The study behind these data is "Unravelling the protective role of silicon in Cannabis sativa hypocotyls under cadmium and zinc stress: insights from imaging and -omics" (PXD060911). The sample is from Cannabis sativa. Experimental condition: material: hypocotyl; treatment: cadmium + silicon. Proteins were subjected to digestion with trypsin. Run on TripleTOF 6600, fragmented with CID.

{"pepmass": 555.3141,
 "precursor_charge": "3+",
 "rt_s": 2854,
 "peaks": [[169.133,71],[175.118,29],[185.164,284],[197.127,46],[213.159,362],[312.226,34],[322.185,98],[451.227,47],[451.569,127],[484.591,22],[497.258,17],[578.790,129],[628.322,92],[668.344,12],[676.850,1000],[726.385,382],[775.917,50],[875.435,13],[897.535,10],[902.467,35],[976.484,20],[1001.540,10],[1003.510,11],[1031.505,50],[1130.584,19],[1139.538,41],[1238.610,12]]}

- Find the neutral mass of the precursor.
  1662.920 Da, i.e. (m/z − 1.00728) × 3.

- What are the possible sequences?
  LVVPVYTAVRDEFR - 99%

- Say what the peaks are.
  169.13: int VP-CO; 175.12: y1; 185.16: a2; 197.13: int VP; 213.16: b2; 312.23: b3; 322.19: y2; 451.23: y3; 451.57: y11³⁺; 484.59: y12³⁺; 497.26: y8²⁺; 578.79: y9²⁺; 628.32: y10²⁺; 668.34: y11-NH3²⁺; 676.85: y11²⁺; 726.39: y12²⁺; 775.92: y13²⁺; 875.44: y7-NH3; 976.48: y8-NH3; 1139.54: y9-NH3; 1238.61: y10-NH3